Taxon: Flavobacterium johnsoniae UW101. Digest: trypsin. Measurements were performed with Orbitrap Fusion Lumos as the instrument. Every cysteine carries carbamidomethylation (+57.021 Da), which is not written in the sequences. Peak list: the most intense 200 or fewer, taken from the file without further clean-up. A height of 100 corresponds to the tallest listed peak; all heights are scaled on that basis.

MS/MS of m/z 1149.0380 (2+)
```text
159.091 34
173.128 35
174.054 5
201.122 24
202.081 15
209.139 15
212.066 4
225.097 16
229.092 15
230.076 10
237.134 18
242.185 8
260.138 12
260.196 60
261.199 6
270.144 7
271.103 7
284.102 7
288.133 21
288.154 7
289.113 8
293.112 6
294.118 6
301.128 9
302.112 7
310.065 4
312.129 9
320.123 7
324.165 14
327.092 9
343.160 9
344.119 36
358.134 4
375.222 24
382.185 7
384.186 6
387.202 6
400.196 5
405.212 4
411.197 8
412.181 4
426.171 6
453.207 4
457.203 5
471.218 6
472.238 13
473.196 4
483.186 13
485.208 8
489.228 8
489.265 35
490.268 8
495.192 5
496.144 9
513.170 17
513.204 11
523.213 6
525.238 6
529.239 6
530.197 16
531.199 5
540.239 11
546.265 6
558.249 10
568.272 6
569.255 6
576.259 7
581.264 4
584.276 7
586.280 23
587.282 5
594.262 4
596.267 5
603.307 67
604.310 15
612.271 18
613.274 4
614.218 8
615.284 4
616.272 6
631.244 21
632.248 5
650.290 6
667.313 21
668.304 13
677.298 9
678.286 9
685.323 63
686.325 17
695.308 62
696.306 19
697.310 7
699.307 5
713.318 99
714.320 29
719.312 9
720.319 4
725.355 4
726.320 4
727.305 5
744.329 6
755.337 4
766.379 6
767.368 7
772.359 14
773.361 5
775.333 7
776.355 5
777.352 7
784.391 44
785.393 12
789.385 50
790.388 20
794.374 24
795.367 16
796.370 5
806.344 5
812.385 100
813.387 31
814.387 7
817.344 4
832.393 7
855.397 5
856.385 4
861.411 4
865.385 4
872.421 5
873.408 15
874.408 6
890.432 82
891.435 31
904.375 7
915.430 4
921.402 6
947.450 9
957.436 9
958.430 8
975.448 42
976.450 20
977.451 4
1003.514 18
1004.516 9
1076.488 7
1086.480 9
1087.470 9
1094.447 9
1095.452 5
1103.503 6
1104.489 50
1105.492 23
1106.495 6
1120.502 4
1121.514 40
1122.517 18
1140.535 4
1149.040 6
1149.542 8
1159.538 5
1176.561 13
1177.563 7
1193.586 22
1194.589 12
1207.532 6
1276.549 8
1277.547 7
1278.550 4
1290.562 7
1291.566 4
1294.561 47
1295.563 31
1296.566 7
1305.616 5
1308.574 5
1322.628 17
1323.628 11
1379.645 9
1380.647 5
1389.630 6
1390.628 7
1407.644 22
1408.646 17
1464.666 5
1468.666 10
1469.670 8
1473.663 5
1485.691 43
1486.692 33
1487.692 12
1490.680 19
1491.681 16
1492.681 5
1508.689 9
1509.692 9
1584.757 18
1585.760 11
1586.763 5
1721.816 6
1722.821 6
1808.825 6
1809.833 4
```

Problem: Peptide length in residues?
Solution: 19 amino acid residues.

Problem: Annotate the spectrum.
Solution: 159.091 immonium W, 173.128 a2+, 201.122 b2+, 202.081 int. SN, 209.139 int. HV-CO, 225.097 int. SH, 229.092 int. NN, 230.076 int. ND, 237.134 int. HV, 242.185 y2-H2O+, 260.138 int. TW-CO, 260.196 y2+, 261.199 y2+ isotope, 270.144 b3-H2O+, 271.103 int. SNS-H2O, 288.133 int. TW, 288.154 b3+, 289.113 int. SNS, 293.112 int. YE, 294.118 int. SSH-H2O, 301.128 int. WN, 302.112 int. EW[Trp->Kynurenin]-H2O, 312.129 int. SSH, 320.123 int. EW[Trp->Kynurenin], 324.165 int. SHV, 343.160 int. NDL, 344.119 int. NND, 375.222 y3+, 384.186 b4-H2O+, 387.202 int. W[Trp->Kynurenin]IT-H2O, 400.196 int. HVY, 405.212 int. W[Trp->Kynurenin]IT, 411.197 int. SSHV, 426.171 int. NSSH, 457.203 int. NNDL, 471.218 b5-H2O+, 472.238 y4-NH3+, 483.186 int. YEW[Trp->Kynurenin], 489.228 b5+, 489.265 y4+, 490.268 y4+ isotope, 529.239 int. HVYE, 530.197 int. WNND, 531.199 int. WNND isotope, 558.249 b6-H2O+, 576.259 b6+, 586.280 y5-NH3+, 587.282 y5-NH3+ isotope, 596.267 int. YEW[Trp->Kynurenin]I, 603.307 y5+, 604.310 y5+ isotope, 685.323 a7+, 686.325 a7+ isotope, 695.308 b7-H2O+, 696.306 b7-H2O+ isotope, 697.310 b7-H2O+ 2nd isotope, 713.318 b7+, 714.320 b7+ isotope, 772.359 y6-NH3+, 773.361 y6-NH3+ isotope, 784.391 a8+, 785.393 a8+ isotope, 789.385 y6+, 790.388 y6+ isotope, 794.374 b8-H2O+, 812.385 b8+, 813.387 b8+ isotope, 814.387 b8+ 2nd isotope, 861.411 y13++, 872.421 y7-H2O+, 873.408 y7-NH3+, 874.408 y7-NH3+ isotope, 890.432 y7+, 891.435 y7+ isotope, 947.450 a9+, 957.436 b9-H2O+, 975.448 b9+, 976.450 b9+ isotope, 977.451 b9+ 2nd isotope, 1003.514 y8+, 1004.516 y8+ isotope, 1076.488 a10+, 1086.480 b10-H2O+, 1087.470 b10-NH3+, 1104.489 b10+, 1105.492 b10+ isotope, 1106.495 b10+ 2nd isotope, 1140.535 p-NH3++, 1149.040 p++, 1149.542 p++ isotope, 1176.561 y9-NH3+, 1177.563 y9-NH3+ isotope, 1193.586 y9+, 1194.589 y9+ isotope, 1276.549 b11-H2O+, 1277.547 b11-H2O+ isotope, 1278.550 b11-H2O+ 2nd isotope, 1294.561 b11+, 1295.563 b11+ isotope, 1296.566 b11+ 2nd isotope, 1322.628 y10+, 1323.628 y10+ isotope, 1379.645 a12+, 1380.647 a12+ isotope, 1389.630 b12-H2O+, 1390.628 b12-NH3+, 1407.644 b12+, 1408.646 b12+ isotope, 1468.666 y11-NH3+, 1469.670 y11-NH3+ isotope, 1485.691 y11+, 1486.692 y11+ isotope, 1487.692 y11+ 2nd isotope, 1490.680 b13-H2O+, 1491.681 b13-H2O+ isotope, 1492.681 b13-H2O+ 2nd isotope, 1508.689 b13+, 1509.692 b13+ isotope, 1584.757 y12+, 1585.760 y12+ isotope, 1586.763 y12+ 2nd isotope, 1721.816 y13+, 1722.821 y13+ isotope, 1808.825 b15+, 1809.833 b15+ isotope

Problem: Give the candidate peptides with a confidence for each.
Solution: SLSNSSHVYEW[Trp->Kynurenin]ITWNNDLK
Conf.: fairly confident, 90%
Also possible: -

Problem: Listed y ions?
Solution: y2, y3, y4, y5, y6, y7, y8, y9, y10, y11, y12 and y13.

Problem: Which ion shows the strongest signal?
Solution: What appears at m/z 812.385 is b8+, namely the first 8 residues (SLSNSSHV), charge 1+.

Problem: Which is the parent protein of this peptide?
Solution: Small ribosomal subunit protein uS4 (rpsD, A5FN16), residues 155 to 173.

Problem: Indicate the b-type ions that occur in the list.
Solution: b2, b3, b5, b6, b7, b8, b9, b10, b11, b12, b13 and b15.